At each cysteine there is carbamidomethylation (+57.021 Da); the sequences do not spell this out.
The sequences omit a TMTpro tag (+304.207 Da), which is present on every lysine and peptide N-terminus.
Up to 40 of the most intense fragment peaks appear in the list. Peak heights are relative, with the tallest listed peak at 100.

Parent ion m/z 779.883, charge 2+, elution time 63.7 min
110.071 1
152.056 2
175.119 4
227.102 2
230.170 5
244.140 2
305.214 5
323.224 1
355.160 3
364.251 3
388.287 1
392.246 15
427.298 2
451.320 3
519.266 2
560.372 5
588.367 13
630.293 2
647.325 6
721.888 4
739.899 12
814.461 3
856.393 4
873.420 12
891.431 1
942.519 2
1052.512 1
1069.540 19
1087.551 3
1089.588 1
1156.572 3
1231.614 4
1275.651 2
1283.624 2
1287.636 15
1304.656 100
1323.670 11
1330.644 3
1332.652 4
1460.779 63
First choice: SPVPEQFQS[+79.9663]R, 0.99
Modified residues: phosphorylation on S9
Calculated mass: 1557.7513 Da
Matched intensity: 28%
Bonds covered: 6 of 9
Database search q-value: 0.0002
Protein: SH3 domain-binding protein 4 (Sh3bp4, Q921I6)
Protein positions: 270-279
Species: Mus musculus
Residues whose order the peaks leave open: P2-V3, P4-E5, Q8-S9
Assignments: 1069.54: y9-H3PO4, 392.25: b1, 588.37: b3, 873.42: y7-H3PO4, 647.33: y5-H3PO4, 560.37: a3, 305.21: cleaved tag, 175.12: y1, 355.16: internal-PEQ, 814.46: b5, 364.25: a1, 942.52: b6, 519.27: y4-H3PO4, 244.14: y2-H3PO4, 1089.59: b7

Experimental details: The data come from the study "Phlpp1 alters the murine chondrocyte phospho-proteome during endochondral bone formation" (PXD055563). Sample source (organism): Mus musculus. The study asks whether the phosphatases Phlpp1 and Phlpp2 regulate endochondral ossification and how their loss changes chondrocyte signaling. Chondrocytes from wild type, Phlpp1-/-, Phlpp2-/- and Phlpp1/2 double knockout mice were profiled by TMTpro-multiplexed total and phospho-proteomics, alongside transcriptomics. Enzyme: trypsin. The instrument used was Orbitrap Fusion Lumos.